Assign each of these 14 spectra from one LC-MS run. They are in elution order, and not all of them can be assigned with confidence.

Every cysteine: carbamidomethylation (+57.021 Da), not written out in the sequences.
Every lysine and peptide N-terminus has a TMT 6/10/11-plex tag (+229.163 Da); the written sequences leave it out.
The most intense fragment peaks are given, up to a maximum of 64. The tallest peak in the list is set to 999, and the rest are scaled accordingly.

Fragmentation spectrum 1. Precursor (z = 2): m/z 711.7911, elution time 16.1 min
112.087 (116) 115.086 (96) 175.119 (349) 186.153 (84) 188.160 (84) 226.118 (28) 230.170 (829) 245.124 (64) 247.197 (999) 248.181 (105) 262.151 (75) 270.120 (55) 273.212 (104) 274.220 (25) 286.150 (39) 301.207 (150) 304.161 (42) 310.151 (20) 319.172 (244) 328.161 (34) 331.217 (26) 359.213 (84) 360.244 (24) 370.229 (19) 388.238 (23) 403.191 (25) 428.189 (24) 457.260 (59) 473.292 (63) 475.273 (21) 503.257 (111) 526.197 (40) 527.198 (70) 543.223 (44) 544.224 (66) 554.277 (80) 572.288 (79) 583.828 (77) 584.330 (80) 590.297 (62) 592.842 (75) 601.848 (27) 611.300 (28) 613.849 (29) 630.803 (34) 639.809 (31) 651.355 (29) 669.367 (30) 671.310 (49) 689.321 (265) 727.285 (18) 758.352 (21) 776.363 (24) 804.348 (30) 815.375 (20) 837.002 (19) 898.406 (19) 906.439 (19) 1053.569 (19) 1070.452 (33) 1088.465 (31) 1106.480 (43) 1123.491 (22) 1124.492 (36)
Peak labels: 175.119 y1, 262.151 y2, 301.207 b1, 388.238 b2, 475.273 b3, 590.297 b4, 776.363 b6, 245.124 y2-NH3, 370.229 b2-H2O, 457.260 b3-H2O, 572.288 b4-H2O, 758.352 b6-H2O, 815.375 b7-H2O, 273.212 a1, 360.244 a2, 112.087 imm. R-NH3, 230.170 intact tag
Peptide call: ASSDGEGT[+79.9663]M[+15.9949]SR
ID confidence: 50%
Other possibilities: ASS[+79.9663]DGEGTM[+15.9949]SR [45%]
Protein match: Insulin receptor substrate 1 (IRS1, P35568) | Taxon: Homo sapiens

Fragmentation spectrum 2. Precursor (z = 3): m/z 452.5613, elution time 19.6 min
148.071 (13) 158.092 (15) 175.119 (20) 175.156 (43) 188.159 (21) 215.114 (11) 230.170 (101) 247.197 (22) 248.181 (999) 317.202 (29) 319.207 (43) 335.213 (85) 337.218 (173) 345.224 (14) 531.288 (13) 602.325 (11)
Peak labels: 175.119 y1, 345.224 y3, 531.288 y5, 602.325 y6, 158.092 y1-NH3, 215.114 y2-NH3, 230.170 intact tag
Peptide call: S[+79.9663]REAAGELGR with an M+1 precursor
ID confidence: 90%
Protein match: Scavenger receptor class F member 2 (SCARF2, Q96GP6) | Taxon: Homo sapiens | Residues whose order the peaks leave open: S1-A4, G6-E7, L8-G9

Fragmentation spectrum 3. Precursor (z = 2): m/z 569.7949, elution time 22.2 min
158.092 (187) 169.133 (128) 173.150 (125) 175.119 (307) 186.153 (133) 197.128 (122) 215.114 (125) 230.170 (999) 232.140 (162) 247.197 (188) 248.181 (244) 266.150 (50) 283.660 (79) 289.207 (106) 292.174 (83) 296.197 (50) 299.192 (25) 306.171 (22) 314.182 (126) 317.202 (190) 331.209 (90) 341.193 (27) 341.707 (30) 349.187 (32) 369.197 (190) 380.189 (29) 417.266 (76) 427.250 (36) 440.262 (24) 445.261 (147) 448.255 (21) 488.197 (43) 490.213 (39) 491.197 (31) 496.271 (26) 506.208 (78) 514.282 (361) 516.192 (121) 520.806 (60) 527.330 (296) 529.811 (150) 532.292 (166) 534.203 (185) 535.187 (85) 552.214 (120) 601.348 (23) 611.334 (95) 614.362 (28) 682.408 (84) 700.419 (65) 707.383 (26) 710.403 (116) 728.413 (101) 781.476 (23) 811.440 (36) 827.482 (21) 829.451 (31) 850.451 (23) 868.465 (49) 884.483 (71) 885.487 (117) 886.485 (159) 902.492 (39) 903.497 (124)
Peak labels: 175.119 y1, 232.140 y2, 331.209 y3, 527.330 y5, 317.202 b1, 445.261 b2, 158.092 y1-NH3, 215.114 y2-NH3, 314.182 y3-NH3, 427.250 b2-H2O, 514.282 b3-H3PO4, 611.334 b4-H3PO4, 710.403 b5-H3PO4, 289.207 a1, 417.266 a2, 520.806 parent-H3PO4++, 296.197 internal PVV, 230.170 intact tag
Peptide call: SQS[+79.9663]PVVGR
ID confidence: 99%
Protein match: Arf-GAP domain and FG repeat-containing protein 1 (AGFG1, P52594) | Taxon: Homo sapiens | Residues whose order the peaks leave open: P4-V5

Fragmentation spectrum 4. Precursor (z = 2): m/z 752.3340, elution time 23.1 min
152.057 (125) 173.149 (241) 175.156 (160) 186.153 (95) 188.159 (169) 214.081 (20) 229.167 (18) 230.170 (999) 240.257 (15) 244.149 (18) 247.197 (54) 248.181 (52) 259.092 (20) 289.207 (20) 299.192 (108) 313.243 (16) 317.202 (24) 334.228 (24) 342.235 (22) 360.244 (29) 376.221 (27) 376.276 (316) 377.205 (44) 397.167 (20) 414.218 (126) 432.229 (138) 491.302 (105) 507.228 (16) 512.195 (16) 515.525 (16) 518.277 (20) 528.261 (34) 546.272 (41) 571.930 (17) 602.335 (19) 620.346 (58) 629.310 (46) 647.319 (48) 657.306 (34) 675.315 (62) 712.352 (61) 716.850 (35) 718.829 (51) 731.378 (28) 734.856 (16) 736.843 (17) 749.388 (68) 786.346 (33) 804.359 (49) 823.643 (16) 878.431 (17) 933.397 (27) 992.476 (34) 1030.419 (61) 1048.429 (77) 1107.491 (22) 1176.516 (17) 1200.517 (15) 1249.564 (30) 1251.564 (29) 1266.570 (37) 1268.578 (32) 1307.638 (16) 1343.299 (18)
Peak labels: 376.276 y1, 491.302 y2, 620.346 y3, 749.388 y4, 878.431 y5, 992.476 y6, 1107.491 y7, 397.167 b1, 512.195 b2, 602.335 y3-H2O, 731.378 y4-H2O, 414.218 b2-H3PO4, 528.261 b3-H3PO4, 657.306 b4-H3PO4, 786.346 b5-H3PO4, 1030.419 b7-H3PO4, 230.170 intact tag
Peptide call: S[+79.9663]DNEEEDK
ID confidence: 99%
Protein match: Elongation factor 1-delta (EEF1D, P29692) | Taxon: Homo sapiens | Residues whose order the peaks leave open: none

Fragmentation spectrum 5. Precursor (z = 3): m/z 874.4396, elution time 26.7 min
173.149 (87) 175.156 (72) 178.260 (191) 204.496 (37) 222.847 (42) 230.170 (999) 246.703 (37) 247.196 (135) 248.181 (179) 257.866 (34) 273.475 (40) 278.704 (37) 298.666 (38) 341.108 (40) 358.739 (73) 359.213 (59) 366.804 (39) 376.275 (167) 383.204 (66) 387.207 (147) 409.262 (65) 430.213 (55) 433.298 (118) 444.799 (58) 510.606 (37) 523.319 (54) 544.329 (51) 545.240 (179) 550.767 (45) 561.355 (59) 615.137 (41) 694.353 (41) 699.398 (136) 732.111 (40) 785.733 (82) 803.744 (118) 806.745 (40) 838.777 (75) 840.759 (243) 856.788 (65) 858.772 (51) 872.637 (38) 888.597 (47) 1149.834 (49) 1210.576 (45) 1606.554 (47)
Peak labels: 376.275 y1, 433.298 y2, 561.355 y3, 358.739 b2++, 409.262 b3++, 523.319 b5++, 544.329 y3-NH3, 230.170 intact tag
Peptide call: KETVETAQDDETSS[+79.9663]QGK with an M+1 precursor
ID confidence: 30%
Other possibilities: KETVETAQDDETS[+79.9663]SQGK with an M+1 precursor [25%]; KETVETAQDDET[+79.9663]SSQGK with an M+1 precursor [20%]; KETVET[+79.9663]AQDDETSSQGK with an M+1 precursor [5%]
Protein match: Dedicator of cytokinesis protein 11 (DOCK11, Q5JSL3) | Taxon: Homo sapiens

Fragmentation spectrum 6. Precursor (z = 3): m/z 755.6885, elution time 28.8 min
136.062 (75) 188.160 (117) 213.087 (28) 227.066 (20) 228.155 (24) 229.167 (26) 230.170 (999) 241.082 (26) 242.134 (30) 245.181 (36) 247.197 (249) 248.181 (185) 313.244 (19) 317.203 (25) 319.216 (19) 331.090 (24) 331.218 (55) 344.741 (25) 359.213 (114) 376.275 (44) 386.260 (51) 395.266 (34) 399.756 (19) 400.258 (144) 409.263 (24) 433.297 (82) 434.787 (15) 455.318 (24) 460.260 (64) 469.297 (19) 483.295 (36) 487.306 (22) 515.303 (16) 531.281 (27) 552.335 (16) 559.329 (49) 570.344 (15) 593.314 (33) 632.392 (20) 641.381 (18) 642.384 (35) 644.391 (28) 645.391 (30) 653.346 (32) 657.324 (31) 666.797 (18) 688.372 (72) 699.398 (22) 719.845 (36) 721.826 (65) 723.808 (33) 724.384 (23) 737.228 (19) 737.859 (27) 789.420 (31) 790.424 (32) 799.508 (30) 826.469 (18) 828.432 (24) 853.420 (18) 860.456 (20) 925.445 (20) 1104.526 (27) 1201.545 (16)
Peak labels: 376.275 y1, 433.297 y2, 359.213 b1, 460.260 b2, 559.329 b3, 688.372 b4, 789.420 b5, 860.456 b6, 1201.545 b9-NH3, 331.218 a1, 230.170 intact tag, 790.424 b5 isotope
Peptide call: ETVETAQDDETS[+79.9663]SQGK with an M+2 precursor
ID confidence: 40%
Other possibilities: ETVETAQDDETSS[+79.9663]QGK with an M+2 precursor [25%]; ETVETAQDDET[+79.9663]SSQGK with an M+2 precursor [20%]
Protein match: Dedicator of cytokinesis protein 11 (DOCK11, Q5JSL3) | Taxon: Homo sapiens

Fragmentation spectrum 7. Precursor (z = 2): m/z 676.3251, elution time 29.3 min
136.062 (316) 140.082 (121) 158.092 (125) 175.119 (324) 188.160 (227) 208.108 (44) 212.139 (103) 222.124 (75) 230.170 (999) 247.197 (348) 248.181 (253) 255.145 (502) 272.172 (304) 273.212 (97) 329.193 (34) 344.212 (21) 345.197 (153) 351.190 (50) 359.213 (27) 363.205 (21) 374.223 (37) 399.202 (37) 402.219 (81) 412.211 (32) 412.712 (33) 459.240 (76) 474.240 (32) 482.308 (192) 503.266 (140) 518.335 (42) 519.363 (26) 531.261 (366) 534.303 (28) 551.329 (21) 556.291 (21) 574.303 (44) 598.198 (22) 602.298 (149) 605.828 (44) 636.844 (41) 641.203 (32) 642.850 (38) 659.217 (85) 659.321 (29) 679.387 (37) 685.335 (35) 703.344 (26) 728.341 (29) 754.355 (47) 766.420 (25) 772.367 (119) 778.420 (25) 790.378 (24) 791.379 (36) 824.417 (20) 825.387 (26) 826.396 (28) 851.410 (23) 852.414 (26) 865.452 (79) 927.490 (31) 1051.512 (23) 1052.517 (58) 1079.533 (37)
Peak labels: 175.119 y1, 272.172 y2, 482.308 y4, 345.197 b1, 402.219 b2, 531.261 b3, 602.298 b4, 703.344 b5, 158.092 y1-NH3, 255.145 y2-NH3, 551.329 y5-H3PO4, 685.335 b5-H2O, 772.367 b6-H3PO4, 374.223 a2, 503.266 a3, 574.303 a4, 230.170 intact tag
Peptide call: DGEATS[+79.9663]PLPR
ID confidence: 99%
Protein match: Pleckstrin homology-like domain family B member 1 (PHLDB1, Q86UU1) | Taxon: Homo sapiens | Residues whose order the peaks leave open: P7-L8

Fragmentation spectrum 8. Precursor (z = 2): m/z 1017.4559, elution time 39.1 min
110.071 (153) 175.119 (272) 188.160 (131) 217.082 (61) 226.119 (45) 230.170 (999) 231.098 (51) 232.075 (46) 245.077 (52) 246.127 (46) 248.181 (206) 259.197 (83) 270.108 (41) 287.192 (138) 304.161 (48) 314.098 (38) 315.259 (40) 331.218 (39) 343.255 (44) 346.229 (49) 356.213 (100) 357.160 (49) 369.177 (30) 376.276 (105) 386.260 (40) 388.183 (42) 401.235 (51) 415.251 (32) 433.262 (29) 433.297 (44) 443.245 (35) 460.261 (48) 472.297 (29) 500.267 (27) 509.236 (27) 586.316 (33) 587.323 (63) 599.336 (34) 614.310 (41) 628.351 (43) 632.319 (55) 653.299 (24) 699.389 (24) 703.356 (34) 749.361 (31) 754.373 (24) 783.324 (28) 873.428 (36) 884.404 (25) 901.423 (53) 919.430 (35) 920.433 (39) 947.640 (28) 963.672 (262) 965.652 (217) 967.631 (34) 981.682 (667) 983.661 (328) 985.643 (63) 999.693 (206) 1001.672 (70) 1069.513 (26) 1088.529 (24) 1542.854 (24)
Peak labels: 175.119 y1, 304.161 y2, 749.361 y6, 287.192 b1, 632.319 b5, 703.356 b6, 919.430 b8, 388.183 y3-NH3, 356.213 b2-H2O, 443.245 b3-H2O, 500.267 b4-H2O, 614.310 b5-H2O, 901.423 b8-H2O, 259.197 a1, 346.229 a2, 433.262 a3, 230.170 intact tag, 920.433 b8 isotope
Peptide call: GSSGNASEVS[+79.9663]VACLTER with an M+1 precursor
ID confidence: 60%
Other possibilities: GSSGNAS[+79.9663]EVSVACLTER with an M+1 precursor [10%]; GS[+79.9663]SGNASEVSVACLTER with an M+1 precursor [10%]
Protein match: Cytospin-A (SPECC1L, Q69YQ0) | Taxon: Homo sapiens

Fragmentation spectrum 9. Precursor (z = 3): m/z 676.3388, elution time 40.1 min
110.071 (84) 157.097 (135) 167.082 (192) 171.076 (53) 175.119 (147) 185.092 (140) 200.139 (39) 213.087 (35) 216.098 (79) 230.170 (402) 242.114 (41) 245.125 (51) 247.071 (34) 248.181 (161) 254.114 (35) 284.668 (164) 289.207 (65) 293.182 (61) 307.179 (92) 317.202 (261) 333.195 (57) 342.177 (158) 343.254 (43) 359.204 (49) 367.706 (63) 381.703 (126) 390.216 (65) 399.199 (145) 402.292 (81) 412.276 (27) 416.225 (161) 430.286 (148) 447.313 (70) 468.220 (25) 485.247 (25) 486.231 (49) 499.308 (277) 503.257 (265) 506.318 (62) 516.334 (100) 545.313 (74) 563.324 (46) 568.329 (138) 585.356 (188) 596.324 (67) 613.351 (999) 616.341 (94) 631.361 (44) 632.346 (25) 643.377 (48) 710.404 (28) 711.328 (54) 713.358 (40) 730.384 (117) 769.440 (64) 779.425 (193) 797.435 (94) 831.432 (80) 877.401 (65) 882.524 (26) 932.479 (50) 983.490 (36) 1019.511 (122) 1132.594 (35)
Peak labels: 175.119 y1, 359.204 y3, 416.225 y4, 503.257 y5, 616.341 y6, 730.384 y7, 831.432 y8, 932.479 y9, 1019.511 y10, 1132.594 y11, 317.202 b1, 430.286 b2, 711.328 b4, 245.125 y2-NH3, 342.177 y3-NH3, 399.199 y4-NH3, 485.247 y5-H2O, 486.231 y5-NH3, 713.358 y7-NH3, 412.276 b2-H2O, 499.308 b3-H3PO4, 613.351 b4-H3PO4, 710.404 b5-H3PO4, 797.435 b6-H3PO4, 877.401 b6-H2O, 289.207 a1, 402.292 a2, 157.097 internal PS-CO, 167.082 internal PS-H2O, 185.092 internal PS, 216.098 internal TN, 242.114 internal SGP, 230.170 intact tag
Peptide call: SLS[+79.9663]NPSLSTTNLSGPSR
ID confidence: 99%
Protein match: CREB-regulated transcription coactivator 3 (CRTC3, Q6UUV7) | Taxon: Homo sapiens | Residues whose order the peaks leave open: S3-N4, P5-S6, P15-S16

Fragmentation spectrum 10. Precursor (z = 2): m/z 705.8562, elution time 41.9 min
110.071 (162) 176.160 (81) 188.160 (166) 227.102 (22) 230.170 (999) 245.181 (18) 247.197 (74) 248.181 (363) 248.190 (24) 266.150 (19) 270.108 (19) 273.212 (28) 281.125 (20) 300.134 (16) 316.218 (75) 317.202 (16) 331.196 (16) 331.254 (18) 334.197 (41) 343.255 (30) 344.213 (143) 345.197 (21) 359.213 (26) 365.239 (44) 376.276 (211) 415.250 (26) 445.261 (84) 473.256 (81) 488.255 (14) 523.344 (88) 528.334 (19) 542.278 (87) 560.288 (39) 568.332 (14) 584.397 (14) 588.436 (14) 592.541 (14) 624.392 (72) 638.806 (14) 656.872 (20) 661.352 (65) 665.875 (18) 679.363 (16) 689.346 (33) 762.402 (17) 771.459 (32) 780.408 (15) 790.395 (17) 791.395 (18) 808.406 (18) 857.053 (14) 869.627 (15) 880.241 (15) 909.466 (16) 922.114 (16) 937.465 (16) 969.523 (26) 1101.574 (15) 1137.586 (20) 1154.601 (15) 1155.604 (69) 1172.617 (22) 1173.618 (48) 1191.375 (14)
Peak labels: 376.276 y1, 523.344 y2, 624.392 y3, 771.459 y4, 344.213 b1, 473.256 b2, 969.523 y6-H3PO4, 542.278 b3-H3PO4, 689.346 b4-H3PO4, 790.395 b5-H3PO4, 937.465 b6-H3PO4, 316.218 a1, 445.261 a2, 656.872 parent-H3PO4++, 230.170 intact tag
Peptide call: NES[+79.9663]FTFK
ID confidence: 99%
Protein match: Protein kinase C alpha type (PRKCA, P17252) | Taxon: Homo sapiens | Residues whose order the peaks leave open: none

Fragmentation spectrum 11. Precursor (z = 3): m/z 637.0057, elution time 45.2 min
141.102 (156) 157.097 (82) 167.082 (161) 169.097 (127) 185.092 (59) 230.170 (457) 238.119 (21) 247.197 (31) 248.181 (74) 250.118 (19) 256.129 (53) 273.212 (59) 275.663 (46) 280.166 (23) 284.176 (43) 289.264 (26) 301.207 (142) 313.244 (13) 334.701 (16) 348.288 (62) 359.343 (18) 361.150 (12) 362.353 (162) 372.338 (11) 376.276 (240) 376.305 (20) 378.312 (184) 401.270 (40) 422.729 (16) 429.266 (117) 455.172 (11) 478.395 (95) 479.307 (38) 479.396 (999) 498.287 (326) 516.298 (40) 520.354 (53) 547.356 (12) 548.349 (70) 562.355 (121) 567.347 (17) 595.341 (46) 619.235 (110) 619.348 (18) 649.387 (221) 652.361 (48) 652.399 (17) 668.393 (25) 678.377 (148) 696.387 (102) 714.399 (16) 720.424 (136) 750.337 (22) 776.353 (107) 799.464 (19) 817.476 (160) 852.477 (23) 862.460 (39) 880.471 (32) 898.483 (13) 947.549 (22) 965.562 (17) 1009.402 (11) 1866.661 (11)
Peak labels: 376.276 y1, 562.355 y2, 649.387 y3, 720.424 y4, 817.476 y5, 301.207 b1, 429.266 b2, 516.298 b3, 714.399 b5, 799.464 y5-H2O, 498.287 b3-H2O, 595.341 b4-H2O, 696.387 b5-H2O, 880.471 b7-H3PO4, 273.212 a1, 401.270 a2, 238.119 internal PAS-H2O, 256.129 internal PAS, 230.170 intact tag
Peptide call: AQSPTPS[+79.9663]LPASWK with an M+1 precursor
ID confidence: 50%
Other possibilities: AQS[+79.9663]PTPSLPASWK with an M+1 precursor [25%]; AQSPT[+79.9663]PSLPASWK with an M+1 precursor [25%]
Protein match: Synaptopodin-2 (SYNPO2, Q9UMS6) | Taxon: Homo sapiens

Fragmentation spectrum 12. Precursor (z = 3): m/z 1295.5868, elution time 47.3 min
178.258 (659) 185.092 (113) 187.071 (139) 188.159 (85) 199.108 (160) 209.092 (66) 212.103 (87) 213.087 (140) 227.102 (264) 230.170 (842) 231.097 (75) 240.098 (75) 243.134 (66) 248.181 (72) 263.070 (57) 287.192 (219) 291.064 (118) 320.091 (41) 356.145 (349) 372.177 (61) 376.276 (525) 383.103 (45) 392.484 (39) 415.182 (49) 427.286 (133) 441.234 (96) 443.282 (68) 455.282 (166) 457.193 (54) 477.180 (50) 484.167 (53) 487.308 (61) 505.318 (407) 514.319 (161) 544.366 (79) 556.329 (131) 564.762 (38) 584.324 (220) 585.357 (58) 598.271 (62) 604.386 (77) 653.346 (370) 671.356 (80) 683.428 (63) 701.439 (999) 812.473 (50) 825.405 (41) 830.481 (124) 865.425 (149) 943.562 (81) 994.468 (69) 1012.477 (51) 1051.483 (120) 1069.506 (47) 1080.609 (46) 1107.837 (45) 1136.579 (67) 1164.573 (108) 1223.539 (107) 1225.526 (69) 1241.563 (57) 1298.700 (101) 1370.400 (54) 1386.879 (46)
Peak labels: 376.276 y1, 505.318 y2, 604.386 y3, 701.439 y4, 830.481 y5, 943.562 y6, 1298.700 y9, 287.192 b1, 455.282 b3, 584.324 b4, 487.308 y2-H2O, 683.428 y4-H2O, 812.473 y5-H2O, 653.346 b5-H3PO4, 865.425 b7-H3PO4, 994.468 b8-H3PO4, 1051.483 b9-H3PO4, 1164.573 b10-H3PO4, 427.286 a3, 556.329 a4, 185.092 internal PD-CO, 187.071 internal EG, 199.108 internal TP, 209.092 internal PE-H2O, 213.087 internal PD, 227.102 internal PE, 231.097 internal TE, 243.134 internal EL, 356.145 internal PEE, 372.177 internal EEL, 415.182 internal DEGI, 457.193 internal TPEE, 598.271 internal PEELE, 230.170 intact tag
Peptide call: GPAES[+79.9663]PDEGITTTEGEGECEQTPEELEPVEK with an M+2 precursor
ID confidence: 55%
Other possibilities: GPAESPDEGITTTEGEGECEQT[+79.9663]PEELEPVEK with an M+2 precursor [20%]; GPAESPDEGIT[+79.9663]TTEGEGECEQTPEELEPVEK with an M+2 precursor [10%]; GPAESPDEGITT[+79.9663]TEGEGECEQTPEELEPVEK with an M+2 precursor [5%]
Protein match: Microtubule-associated protein 1B (MAP1B, P46821) | Taxon: Homo sapiens

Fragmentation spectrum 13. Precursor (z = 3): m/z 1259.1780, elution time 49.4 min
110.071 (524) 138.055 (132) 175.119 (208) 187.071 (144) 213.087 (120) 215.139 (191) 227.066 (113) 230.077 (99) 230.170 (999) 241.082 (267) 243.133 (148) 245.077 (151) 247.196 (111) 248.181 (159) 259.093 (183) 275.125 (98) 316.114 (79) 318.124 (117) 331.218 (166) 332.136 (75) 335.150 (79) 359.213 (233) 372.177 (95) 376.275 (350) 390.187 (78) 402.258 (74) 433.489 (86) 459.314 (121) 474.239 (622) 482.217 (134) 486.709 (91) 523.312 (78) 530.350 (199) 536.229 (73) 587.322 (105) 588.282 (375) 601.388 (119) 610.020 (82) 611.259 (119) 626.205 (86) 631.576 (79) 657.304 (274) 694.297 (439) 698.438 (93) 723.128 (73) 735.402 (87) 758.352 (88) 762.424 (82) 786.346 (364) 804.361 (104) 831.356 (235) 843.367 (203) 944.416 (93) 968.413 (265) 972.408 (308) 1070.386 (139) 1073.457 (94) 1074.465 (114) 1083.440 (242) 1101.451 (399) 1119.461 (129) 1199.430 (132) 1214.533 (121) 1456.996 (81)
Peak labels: 175.119 y1, 335.150 y2, 482.217 y3, 611.259 y4, 359.213 b1, 474.239 b2, 588.282 b3, 1070.386 b7, 1199.430 b8, 318.124 y2-NH3, 694.297 y5-CH4SO, 831.356 y6-CH4SO, 968.413 y7-CH4SO, 1083.440 y8-CH4SO, 657.304 b4-H3PO4, 786.346 b5-H3PO4, 843.367 b6-H3PO4, 972.408 b7-H3PO4, 1101.451 b8-H3PO4, 1214.533 b9-H3PO4, 331.218 a1, 230.077 internal GGD, 316.114 internal EGE, 372.177 internal EEI, 110.071 imm. H, 230.170 intact tag
Peptide call: EDNS[+79.9663]EGEEILEEVGGDLEEEDDHHM[+15.9949]EFCR with an M+2 precursor
ID confidence: 90%
Protein match: Chromodomain-helicase-DNA-binding protein 4 (CHD4, Q14839) | Taxon: Homo sapiens | Residues whose order the peaks leave open: S4-E7, I9-M25

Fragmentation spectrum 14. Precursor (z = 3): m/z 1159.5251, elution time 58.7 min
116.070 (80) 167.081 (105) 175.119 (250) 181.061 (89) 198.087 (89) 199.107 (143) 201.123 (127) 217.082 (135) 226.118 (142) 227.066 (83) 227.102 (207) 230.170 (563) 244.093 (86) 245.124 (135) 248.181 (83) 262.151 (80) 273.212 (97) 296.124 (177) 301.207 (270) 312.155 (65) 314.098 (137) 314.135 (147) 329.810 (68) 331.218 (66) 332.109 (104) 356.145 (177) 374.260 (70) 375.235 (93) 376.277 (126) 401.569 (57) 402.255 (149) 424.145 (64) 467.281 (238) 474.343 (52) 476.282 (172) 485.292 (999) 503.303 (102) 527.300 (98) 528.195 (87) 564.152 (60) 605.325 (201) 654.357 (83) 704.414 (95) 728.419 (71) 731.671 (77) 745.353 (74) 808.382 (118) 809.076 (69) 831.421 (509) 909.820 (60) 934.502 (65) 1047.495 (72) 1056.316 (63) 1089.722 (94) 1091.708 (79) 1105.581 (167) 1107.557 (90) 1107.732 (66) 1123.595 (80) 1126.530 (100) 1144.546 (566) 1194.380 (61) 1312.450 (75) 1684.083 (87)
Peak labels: 175.119 y1, 262.151 y2, 375.235 y3, 476.282 y4, 605.325 y5, 831.421 y7, 1047.495 y9, 1144.546 y10, 301.207 b1, 402.255 b2, 503.303 b3, 728.419 b5, 245.124 y2-NH3, 485.292 b3-H2O, 273.212 a1, 374.260 a2, 1126.530 parent-H3PO4+++, 199.107 internal TP, 201.123 internal SL, 217.082 internal SE, 226.118 internal PQ, 227.102 internal EP, 244.093 internal DQ, 296.124 internal PSE-H2O, 314.135 internal PSE, 356.145 internal EPE, 230.170 intact tag
Peptide call: ATTPQLT[+79.9663]DVS[+79.9663]EDLDQQSLPSEPEETLSR with an M+1 precursor
ID confidence: 30%
Other possibilities: ATTPQLT[+79.9663]DVSEDLDQQS[+79.9663]LPSEPEETLSR with an M+1 precursor [30%]; ATT[+79.9663]PQLT[+79.9663]DVSEDLDQQSLPSEPEETLSR with an M+1 precursor [15%]

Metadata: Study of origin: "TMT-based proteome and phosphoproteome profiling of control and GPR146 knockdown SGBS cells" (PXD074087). Sampled organism(s): Homo sapiens. Sample conditions: strain: SGBS; material: preadipocyte cells; extract: TiO2-enriched phosphopeptides; multiplexed conditions: control and GPR146 knockdown, 3 replicates each. Digestion was done with trypsin. The fragmentation method was HCD, and the measurements were made on Orbitrap Fusion Lumos.